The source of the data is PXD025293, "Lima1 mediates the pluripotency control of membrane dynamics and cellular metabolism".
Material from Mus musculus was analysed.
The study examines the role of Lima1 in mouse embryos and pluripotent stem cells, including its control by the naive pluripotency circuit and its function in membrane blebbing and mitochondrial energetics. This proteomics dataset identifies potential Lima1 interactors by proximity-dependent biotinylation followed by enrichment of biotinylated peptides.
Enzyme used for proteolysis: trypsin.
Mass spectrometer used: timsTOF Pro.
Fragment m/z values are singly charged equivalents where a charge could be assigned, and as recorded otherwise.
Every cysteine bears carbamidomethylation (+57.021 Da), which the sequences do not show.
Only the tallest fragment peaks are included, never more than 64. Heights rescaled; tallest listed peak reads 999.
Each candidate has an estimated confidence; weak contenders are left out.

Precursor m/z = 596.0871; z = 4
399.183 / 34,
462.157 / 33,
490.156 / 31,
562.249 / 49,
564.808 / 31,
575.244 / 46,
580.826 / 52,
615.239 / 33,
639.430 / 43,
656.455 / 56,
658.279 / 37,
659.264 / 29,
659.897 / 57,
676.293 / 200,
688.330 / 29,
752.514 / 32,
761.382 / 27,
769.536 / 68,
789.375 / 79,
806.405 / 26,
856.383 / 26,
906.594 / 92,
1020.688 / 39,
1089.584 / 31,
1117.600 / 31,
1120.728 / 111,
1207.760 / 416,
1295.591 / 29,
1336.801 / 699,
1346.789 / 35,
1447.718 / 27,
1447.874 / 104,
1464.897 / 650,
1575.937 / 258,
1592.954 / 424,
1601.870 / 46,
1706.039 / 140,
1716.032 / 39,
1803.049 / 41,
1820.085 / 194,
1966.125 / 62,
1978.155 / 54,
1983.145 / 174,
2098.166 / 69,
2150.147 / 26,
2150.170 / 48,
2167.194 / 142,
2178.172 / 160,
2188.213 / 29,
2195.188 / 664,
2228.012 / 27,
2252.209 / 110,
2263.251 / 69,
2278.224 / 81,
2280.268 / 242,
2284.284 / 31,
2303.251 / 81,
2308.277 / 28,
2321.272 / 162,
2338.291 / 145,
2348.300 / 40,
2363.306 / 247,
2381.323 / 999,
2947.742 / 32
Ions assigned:
2381.323,precursor
1336.801,y11
1464.897,y12
1592.954,y13
1207.760,y10
1575.937,y13-NH3
2280.268,y19
676.293,b6
1820.085,y15
1983.145,y16
2167.194,y18
1706.039,y14
1120.728,y9
1447.874,y12-NH3
906.594,y7
789.375,b7
2263.251,y19-NH3
2098.166,y17
769.536,y6
1966.125,y16-NH3
659.897,y11-H2O++
656.455,y5
562.249,b5
2150.170,y18-NH3
639.430,y5-NH3
1803.049,y15-NH3
658.279,b6-H2O
399.183,b4
462.157,int. S[Dehydrated]DYN
752.514,y6-NH3
659.264,b6-NH3
761.382,a7
Match: TLS[Dehydrated]DYNIQKESTLHLVLRLR
Confidence: 55%
Alternatives: T[Dehydrated]LSDYNIQKESTLHLVLRLR, 20%; TLSD[Dehydrated]YNIQKESTLHLVLRLR, 15%
Same sequence; the site is what is uncertain.
Neutral mass: 2380.319 Da